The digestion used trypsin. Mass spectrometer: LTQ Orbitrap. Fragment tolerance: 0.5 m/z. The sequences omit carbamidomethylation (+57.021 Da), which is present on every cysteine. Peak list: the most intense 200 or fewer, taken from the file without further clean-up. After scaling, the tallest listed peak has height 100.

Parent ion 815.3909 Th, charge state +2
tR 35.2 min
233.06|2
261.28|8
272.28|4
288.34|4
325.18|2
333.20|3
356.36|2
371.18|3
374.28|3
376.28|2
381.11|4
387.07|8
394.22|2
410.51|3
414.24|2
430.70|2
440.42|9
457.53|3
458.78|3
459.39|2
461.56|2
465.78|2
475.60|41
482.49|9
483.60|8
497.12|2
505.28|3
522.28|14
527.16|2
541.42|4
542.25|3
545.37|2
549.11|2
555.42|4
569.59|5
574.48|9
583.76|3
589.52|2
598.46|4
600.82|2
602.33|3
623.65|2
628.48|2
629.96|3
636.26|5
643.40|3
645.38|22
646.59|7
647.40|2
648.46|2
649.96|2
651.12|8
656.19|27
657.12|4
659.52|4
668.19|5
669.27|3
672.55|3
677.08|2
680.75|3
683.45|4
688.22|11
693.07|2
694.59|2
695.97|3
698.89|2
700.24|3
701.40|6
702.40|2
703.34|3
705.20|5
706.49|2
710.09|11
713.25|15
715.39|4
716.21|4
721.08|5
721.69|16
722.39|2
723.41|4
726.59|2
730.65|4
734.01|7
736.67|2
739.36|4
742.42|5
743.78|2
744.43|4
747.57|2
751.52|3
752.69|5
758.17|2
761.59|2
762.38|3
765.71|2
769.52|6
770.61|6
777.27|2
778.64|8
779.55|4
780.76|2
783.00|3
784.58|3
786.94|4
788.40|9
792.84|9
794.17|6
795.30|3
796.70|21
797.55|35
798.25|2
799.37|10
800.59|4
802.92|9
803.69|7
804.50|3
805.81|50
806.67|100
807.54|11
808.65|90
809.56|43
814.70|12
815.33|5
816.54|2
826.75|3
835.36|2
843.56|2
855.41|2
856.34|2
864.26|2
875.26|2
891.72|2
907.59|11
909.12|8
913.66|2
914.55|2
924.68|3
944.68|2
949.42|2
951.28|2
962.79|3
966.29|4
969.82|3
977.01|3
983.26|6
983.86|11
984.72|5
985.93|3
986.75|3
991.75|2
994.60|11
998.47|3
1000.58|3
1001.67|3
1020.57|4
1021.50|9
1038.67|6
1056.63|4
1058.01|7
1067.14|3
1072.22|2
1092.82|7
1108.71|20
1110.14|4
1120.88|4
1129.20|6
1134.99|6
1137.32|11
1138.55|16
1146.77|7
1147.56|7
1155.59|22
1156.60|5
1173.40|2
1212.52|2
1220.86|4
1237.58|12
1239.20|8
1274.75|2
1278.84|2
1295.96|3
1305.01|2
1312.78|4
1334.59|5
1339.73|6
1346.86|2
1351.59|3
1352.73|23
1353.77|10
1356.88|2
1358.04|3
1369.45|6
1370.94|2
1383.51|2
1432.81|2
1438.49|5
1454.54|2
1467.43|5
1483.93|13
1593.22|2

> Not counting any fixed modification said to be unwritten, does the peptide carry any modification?
No reportable modification.

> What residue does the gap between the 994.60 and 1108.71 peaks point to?
The difference is 114.11, which corresponds to asparagine (N), residue mass 114.04.

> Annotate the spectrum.
261.28 y(2), 374.28 y(3), 475.60 y(4), 574.48 y(5), 721.69 y(6), 808.65 y(7), 907.59 y(8), 994.60 y(9), 1108.71 y(10), 1352.73 y(12), 522.28 b(4), 636.26 b(5), 723.41 b(6), 1155.59 b(10), 356.36 y(3)-H2O, 505.28 b(4)-NH3, 1138.55 b(10)-NH3, 806.67 p-H2O^2, 809.56 y(7) iso1, 1156.60 b(10) iso1, 1353.77 y(12) iso1

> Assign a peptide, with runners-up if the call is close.
* YNDENSVSFVTLNK 0.99

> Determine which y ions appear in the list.
y2, y3, y4, y5, y6, y7, y8, y9, y10 and y12.

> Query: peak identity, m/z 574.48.
The ion y(5) accounts for m/z 574.48: the last 5 residues (VTLNK), charge 1+.

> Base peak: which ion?
Peak m/z 806.67 -> p-H2O^2: the whole peptide after loss of water.

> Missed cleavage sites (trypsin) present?
Missed cleavages: none.